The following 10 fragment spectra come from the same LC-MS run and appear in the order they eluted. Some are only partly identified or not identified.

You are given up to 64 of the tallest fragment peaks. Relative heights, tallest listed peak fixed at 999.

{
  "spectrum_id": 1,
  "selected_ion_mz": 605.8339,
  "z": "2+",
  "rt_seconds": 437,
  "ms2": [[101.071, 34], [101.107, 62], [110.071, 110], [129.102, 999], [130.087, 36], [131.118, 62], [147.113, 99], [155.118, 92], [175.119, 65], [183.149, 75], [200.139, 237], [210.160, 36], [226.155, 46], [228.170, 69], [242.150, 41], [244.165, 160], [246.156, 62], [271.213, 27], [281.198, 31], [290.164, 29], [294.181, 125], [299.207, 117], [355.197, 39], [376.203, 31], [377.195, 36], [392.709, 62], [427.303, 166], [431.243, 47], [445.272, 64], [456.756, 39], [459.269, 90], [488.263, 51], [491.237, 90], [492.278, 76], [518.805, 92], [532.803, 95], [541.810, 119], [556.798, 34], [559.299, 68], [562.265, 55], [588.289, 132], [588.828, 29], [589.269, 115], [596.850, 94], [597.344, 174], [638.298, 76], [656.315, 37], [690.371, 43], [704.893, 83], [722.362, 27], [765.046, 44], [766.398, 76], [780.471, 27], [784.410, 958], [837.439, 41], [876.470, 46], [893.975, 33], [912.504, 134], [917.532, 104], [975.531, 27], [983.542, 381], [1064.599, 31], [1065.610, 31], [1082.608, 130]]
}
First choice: AGVKPGDRPSAR
ID confidence: 0.80
Close rivals: n/a
Peak annotations: {"y9": 983.542, "a3": 200.139, "y10": 1082.608, "y10^2": 541.810, "y10-H2O^2": 532.803, "y9^2": 492.278, "y1": 175.119, "Imm-K": 101.107, "y2": 246.156, "y8-H2O": 837.439, "a2": 101.071, "y10-H2O iso1": 1065.610, "y10-H2O": 1064.599}

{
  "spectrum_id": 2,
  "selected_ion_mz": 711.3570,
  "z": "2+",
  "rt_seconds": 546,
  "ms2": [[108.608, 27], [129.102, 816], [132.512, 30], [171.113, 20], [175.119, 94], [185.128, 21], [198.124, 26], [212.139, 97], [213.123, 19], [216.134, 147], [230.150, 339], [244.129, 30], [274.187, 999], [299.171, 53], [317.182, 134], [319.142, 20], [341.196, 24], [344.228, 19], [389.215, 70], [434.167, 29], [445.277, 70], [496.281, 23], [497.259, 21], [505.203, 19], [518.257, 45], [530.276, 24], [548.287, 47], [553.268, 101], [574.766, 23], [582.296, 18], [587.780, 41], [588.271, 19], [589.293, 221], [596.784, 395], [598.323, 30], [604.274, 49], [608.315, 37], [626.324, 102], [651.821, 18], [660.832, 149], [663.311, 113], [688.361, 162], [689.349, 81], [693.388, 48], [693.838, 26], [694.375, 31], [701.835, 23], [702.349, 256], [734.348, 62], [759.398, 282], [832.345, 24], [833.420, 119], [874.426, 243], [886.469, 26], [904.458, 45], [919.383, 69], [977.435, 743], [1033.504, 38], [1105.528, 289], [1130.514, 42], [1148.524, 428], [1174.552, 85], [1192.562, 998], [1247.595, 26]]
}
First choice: TKSKCDAVAEDVR
ID confidence: 0.99
Close rivals: n/a
PTMs: none
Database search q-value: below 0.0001
Taxon: Akkermansia muciniphila
Peak annotations: {"y2": 274.187, "y11": 1192.562, "y9": 977.435, "b11": 1148.524, "y11^2": 596.784, "b2": 230.150, "y10": 1105.528, "y7": 759.398, "parent-H2O^2": 702.349, "y8": 874.426, "y5": 589.293, "y6": 688.361, "y12^2": 660.832, "int. KS": 216.134, "b3": 317.182, "b8": 833.420, "b6": 663.311, "y10^2": 553.268, "b2-H2O": 212.139, "y1": 175.119, "y11-H2O": 1174.552, "b4": 445.277, "y3": 389.215, "b7": 734.348, "b3-H2O": 299.171, "b5": 548.287, "b9": 904.458, "y4": 518.257, "b11-H2O": 1130.514, "y11-H2O^2": 587.780, "b10": 1033.504, "int. SKCD": 434.167, "int. KS-H2O": 198.124, "b12": 1247.595, "b5-H2O": 530.276, "b11^2": 574.766, "int. SKC": 319.142, "int. AV": 171.113, "b2-NH3": 213.123, "y11-NH3^2": 588.271, "int. KSK": 344.228, "y12-H2O^2": 651.821}

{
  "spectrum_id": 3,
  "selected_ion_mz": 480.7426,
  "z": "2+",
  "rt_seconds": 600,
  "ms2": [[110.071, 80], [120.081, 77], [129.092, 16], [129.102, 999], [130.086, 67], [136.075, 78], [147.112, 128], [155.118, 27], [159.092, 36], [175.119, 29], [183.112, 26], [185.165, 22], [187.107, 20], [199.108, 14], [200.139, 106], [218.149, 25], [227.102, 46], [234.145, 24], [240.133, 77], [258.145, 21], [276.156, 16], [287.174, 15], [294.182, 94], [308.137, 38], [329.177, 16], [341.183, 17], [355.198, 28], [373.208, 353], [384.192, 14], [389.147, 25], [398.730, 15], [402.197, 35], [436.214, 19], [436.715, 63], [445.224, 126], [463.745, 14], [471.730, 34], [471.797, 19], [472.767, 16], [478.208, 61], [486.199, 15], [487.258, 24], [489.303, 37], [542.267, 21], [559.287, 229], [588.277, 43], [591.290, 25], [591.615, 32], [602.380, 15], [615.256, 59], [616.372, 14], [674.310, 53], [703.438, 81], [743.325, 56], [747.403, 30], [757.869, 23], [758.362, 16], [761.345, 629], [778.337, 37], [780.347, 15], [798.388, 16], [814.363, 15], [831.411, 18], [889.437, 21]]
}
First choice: AKSDWPEK
ID confidence: 0.99
Close rivals: n/a
PTMs: none
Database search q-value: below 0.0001
Taxon: Akkermansia muciniphila
Peak annotations: {"y1-H2O": 129.102, "y6": 761.345, "y3": 373.208, "y4": 559.287, "y1": 147.112, "y7^2": 445.224, "b2": 200.139, "y1-NH3": 130.086, "y7-NH3^2": 436.715, "y5": 674.310, "int. PE": 227.102, "b5": 588.277, "Imm-W": 159.092, "b4": 402.197, "y3-H2O": 355.198, "b2-NH3": 183.112, "int. SDW": 389.147, "y7": 889.437, "y2-H2O": 258.145, "y7-H2O^2": 436.214, "y2": 276.156, "b3": 287.174, "int. SDWP": 486.199, "int. PE-CO": 199.108}

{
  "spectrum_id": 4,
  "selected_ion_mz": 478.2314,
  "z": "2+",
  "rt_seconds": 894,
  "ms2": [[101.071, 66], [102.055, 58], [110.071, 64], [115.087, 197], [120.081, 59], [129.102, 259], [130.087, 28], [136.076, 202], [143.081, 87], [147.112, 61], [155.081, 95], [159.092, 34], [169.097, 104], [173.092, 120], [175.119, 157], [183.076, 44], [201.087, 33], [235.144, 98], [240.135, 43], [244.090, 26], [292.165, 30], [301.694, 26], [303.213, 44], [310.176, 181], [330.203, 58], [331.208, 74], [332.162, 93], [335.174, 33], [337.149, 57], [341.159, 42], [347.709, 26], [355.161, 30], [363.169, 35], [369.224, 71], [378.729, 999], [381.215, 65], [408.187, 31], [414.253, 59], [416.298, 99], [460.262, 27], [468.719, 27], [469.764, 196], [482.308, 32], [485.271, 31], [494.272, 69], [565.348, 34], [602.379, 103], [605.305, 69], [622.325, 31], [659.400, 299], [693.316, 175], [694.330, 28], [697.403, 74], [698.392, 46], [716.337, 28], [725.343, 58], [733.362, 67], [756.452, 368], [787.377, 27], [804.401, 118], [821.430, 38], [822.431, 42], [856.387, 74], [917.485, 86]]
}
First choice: VYGSVDMGK
ID confidence: 0.90
Close rivals: n/a
PTMs: none
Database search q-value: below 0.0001
Taxon: Akkermansia muciniphila
Peak annotations: {"y1-H2O": 129.102, "Imm-Y": 136.076, "y7": 693.316, "a2": 235.144, "y8": 856.387, "y1": 147.112, "y3": 335.174, "a3": 292.165, "y1-NH3": 130.087}
Likely co-fragmented peptide: EAPGWIKR/2 at m/z 478.77, with y1 175.119, b2 201.087, y2 303.213, b4 355.161, y3 416.298, y4 602.379, y5 659.400, y6 756.452

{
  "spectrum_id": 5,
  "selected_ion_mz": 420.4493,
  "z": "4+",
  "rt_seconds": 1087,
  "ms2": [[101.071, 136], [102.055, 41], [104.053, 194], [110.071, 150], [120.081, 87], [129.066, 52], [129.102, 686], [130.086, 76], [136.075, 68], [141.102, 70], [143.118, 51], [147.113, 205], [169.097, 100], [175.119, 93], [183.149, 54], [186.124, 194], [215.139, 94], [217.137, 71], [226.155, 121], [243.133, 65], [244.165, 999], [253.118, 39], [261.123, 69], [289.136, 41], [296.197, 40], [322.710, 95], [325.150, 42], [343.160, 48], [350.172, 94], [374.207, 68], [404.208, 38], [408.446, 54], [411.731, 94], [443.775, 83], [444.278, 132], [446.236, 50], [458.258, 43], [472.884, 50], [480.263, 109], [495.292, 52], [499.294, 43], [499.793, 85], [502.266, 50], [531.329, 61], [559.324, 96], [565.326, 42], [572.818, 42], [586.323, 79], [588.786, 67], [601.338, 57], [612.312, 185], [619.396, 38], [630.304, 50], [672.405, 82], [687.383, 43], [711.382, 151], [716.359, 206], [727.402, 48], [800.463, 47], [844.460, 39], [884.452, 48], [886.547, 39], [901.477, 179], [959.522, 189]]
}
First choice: MLEEHFMEHYGKK
ID confidence: 0.90
Close rivals: n/a
PTMs: none
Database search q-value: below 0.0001
Taxon: Akkermansia muciniphila
Peak annotations: {"y1-H2O": 129.102, "y1": 147.113, "Imm-M": 104.053, "Imm-H": 110.071, "Imm-F": 120.081, "y1-NH3": 130.086, "a2": 217.137, "Imm-Y": 136.075, "y9^2": 588.786, "y4": 495.292, "Imm-E": 102.055}
Likely co-fragmented peptide: IGKPYIQVDPK/3 at m/z 419.91, with y2 244.165, y4 458.258, b5 559.324, y5 586.323, b6 672.405, b7 800.463, y8 959.522

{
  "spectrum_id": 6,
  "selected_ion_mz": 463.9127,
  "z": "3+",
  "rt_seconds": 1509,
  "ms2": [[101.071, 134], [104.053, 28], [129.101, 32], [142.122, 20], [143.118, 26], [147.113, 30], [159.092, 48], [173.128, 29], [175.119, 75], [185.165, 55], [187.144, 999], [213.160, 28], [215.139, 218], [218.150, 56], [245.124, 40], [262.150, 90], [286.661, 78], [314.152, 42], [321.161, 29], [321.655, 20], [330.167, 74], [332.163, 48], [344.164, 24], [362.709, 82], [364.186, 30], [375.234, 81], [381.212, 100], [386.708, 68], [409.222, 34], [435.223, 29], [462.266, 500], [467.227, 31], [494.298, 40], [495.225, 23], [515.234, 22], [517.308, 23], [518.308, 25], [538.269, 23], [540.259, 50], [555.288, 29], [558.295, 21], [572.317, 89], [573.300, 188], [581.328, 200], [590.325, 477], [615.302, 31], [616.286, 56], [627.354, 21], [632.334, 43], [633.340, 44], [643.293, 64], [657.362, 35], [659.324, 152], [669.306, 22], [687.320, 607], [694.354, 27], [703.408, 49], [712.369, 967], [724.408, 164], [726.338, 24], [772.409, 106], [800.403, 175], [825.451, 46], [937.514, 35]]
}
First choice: GWRDTAIQSLSR
ID confidence: 0.99
Close rivals: n/a
PTMs: none
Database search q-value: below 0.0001
Taxon: Akkermansia muciniphila
Peak annotations: {"b6": 687.320, "y4": 462.266, "y5": 590.325, "y5-NH3": 573.300, "b7": 800.403, "a6": 659.324, "Imm-Q": 101.071, "a7": 772.409, "y2": 262.150, "y5-H2O": 572.317, "y3": 375.234, "y5-H2O^2": 286.661, "y1": 175.119, "b5": 616.286, "y6": 703.408, "Imm-W": 159.092, "y2-NH3": 245.124, "b6^2": 344.164, "b4": 515.234, "b6-H2O": 669.306}
Likely co-fragmented peptide: TIMSLYAK/2 at m/z 463.76, with y1 147.113, b2 215.139, y2 218.150, y3 381.212, y4 494.298, y5 581.328, y6 712.369, y7 825.451

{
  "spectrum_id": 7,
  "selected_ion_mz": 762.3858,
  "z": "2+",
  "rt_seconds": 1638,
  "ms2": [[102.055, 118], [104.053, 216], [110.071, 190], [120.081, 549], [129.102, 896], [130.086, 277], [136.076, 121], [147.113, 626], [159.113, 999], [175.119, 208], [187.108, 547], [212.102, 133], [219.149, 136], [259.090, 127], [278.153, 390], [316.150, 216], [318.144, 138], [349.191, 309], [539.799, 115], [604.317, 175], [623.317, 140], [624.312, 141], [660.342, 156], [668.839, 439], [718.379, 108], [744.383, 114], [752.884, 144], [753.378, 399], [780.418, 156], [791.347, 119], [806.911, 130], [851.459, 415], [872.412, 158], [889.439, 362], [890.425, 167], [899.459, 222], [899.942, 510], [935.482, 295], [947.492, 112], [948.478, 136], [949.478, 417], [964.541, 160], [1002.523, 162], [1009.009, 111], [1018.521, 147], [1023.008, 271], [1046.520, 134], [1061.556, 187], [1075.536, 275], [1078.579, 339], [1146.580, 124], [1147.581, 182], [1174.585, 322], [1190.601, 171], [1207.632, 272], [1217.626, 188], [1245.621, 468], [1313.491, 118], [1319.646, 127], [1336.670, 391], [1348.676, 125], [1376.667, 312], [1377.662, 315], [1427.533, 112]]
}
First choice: SVEENLARFQAMK isolated at M+1
ID confidence: 0.90
Close rivals: n/a
PTMs: none
Peak annotations: {"a2": 159.113, "y1-H2O": 129.102, "y1": 147.113, "Imm-F": 120.081, "b2": 187.108, "b11": 1245.621, "y11^2": 668.839, "y7": 851.459, "parent-NH3^2": 753.378, "y11": 1336.670, "y2": 278.153, "y9": 1078.579, "b10": 1174.585, "b12 iso1": 1377.662, "b12": 1376.667, "y3": 349.191, "y1-NH3": 130.086, "y10": 1207.632, "b8": 899.459, "Imm-M": 104.053, "b3": 316.150, "a11": 1217.626, "y9-NH3": 1061.556, "y10^2": 604.317, "y10-NH3": 1190.601, "y8": 964.541, "y6": 780.418, "parent-H2O^2": 752.884, "y5": 624.312, "b11^2": 623.317, "b9": 1046.520, "y11-NH3": 1319.646, "int. EE": 259.090, "a12": 1348.676, "Imm-E": 102.055, "y9^2": 539.799, "y12^2": 718.379}

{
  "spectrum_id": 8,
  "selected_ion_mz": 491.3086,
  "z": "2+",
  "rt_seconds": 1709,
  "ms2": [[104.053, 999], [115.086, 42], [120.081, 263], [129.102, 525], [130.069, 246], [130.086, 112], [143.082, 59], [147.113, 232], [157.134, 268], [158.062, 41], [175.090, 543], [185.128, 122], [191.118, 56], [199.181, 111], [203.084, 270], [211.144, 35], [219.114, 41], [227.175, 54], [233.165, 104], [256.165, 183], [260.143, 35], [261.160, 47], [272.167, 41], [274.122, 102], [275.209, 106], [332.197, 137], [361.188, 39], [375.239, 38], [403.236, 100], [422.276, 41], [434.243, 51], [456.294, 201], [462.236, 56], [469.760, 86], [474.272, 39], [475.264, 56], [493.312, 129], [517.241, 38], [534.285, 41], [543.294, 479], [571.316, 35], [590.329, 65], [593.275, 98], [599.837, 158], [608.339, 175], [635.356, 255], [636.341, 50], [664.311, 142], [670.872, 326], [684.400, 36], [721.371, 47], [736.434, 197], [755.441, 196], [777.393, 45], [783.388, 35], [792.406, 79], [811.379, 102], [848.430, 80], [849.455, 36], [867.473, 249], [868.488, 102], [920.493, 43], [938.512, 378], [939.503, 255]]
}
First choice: ILAIDPAIR
ID confidence: 0.90
Close rivals: n/a
PTMs: none
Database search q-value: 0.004
Taxon: Akkermansia muciniphila
Peak annotations: {"y4": 456.294, "y7": 755.441, "a2": 199.181, "b2": 227.175, "y6": 684.400, "y5": 571.316}
Likely co-fragmented peptide: MAAIFAMKDAFKK/3 at m/z 491.27, with y1 147.113, b2 203.084, b3 274.122, y2 275.209, y3 422.276, y4 493.312, y5 608.339, y6 736.434, y7 867.473, y8 938.512

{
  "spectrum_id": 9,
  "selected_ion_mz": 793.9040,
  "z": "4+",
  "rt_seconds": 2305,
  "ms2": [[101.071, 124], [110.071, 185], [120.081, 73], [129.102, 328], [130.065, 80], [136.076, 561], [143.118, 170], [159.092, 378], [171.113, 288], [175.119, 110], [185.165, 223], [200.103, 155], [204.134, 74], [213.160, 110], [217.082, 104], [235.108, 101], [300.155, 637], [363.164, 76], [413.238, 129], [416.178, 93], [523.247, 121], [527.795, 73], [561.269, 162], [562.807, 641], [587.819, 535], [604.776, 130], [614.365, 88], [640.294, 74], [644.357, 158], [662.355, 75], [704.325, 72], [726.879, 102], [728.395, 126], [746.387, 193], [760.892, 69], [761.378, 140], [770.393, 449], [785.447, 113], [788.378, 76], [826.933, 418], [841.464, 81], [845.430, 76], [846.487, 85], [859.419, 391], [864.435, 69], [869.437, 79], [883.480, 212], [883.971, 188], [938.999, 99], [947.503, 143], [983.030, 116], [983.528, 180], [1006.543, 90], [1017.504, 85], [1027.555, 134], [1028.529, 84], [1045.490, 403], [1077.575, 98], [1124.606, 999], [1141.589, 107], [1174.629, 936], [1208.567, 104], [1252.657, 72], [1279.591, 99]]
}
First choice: KLGSNNACAWYAQLISEAQPPQEQELRK
ID confidence: 0.90
Close rivals: n/a
PTMs: none
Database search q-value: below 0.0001
Taxon: Akkermansia muciniphila
Peak annotations: {"y9": 1124.606, "y9^2": 562.807, "Imm-Y": 136.076, "y13^2": 770.393, "y14^2": 826.933, "b10": 1045.490, "b9": 859.419, "Imm-W": 159.092, "y1-H2O": 129.102, "int. LG": 171.113, "y15^2": 883.480, "y17^2 iso1": 983.528, "int. LG-CO": 143.118, "int. AQ": 200.103, "y16^2": 947.503, "y13-H2O^2": 761.378, "y8": 1027.555, "b11^2": 604.776, "Imm-Q": 101.071, "b10^2": 523.247, "y17^2": 983.030, "int. SE": 217.082, "b11": 1208.567, "y12^2": 726.879, "int. YA": 235.108, "y16-NH3^2": 938.999, "b12": 1279.591, "int. SEAQ": 416.178, "b8": 788.378, "int. YAQ": 363.164, "y11^2": 662.355, "b12^2": 640.294, "b13^2": 704.325, "y10": 1252.657}

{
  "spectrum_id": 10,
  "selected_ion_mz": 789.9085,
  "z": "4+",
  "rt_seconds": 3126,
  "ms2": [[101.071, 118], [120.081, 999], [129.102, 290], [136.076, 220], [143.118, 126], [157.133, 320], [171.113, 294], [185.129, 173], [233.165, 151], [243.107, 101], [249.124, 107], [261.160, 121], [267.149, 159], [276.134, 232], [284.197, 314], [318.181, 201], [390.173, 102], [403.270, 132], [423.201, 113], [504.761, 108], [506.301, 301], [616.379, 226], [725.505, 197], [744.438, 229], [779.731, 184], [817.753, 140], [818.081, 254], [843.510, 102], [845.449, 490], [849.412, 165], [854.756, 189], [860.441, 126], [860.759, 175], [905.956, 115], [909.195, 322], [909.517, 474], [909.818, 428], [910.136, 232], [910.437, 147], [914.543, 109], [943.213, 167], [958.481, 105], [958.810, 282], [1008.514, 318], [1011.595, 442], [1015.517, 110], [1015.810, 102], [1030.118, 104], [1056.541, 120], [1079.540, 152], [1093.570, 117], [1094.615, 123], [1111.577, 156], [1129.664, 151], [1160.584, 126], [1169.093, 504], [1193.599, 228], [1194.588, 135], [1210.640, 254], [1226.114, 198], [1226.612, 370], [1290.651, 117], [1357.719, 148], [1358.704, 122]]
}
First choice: IGLFFQNPEATKLFEEVNAYGEELRNK
ID confidence: 0.90
Close rivals: n/a
PTMs: none
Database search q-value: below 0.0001
Taxon: Akkermansia muciniphila
Peak annotations: {"Imm-F": 120.081, "y20^2": 1169.093, "y7": 845.449, "y21^2 iso1": 1226.612, "y8": 1008.514, "b3": 284.197, "b2": 171.113, "y1-H2O": 129.102, "y24^3 iso1": 958.810, "y21^3 iso1": 818.081, "y10": 1193.599, "Imm-Y": 136.076, "int. GLF": 318.181, "y21^2": 1226.114, "y20^3": 779.731, "y14^2": 849.412, "y19-H2O^2": 1111.577, "y9": 1079.540, "y21^3": 817.753, "a2": 143.118, "y20-NH3^2": 1160.584, "y22^3": 860.441, "y2": 261.160, "Imm-Q": 101.071, "y15^2": 905.956, "int. FFQ": 423.201, "y8^2": 504.761, "y24^3": 958.481}

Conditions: Origin (species): Akkermansia muciniphila ATCC BAA-835. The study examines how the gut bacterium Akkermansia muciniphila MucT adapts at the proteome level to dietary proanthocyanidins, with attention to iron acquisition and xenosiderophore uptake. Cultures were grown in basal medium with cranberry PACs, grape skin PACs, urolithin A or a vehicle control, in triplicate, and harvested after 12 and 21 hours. Sample conditions: strain: MucT (ATCC BAA-835); material: cells; medium: basal medium; treatment: vehicle control; time: 21 h. Proteolysis: trypsin. Recorded with HCD fragmentation (instrument: Orbitrap Exploris 480).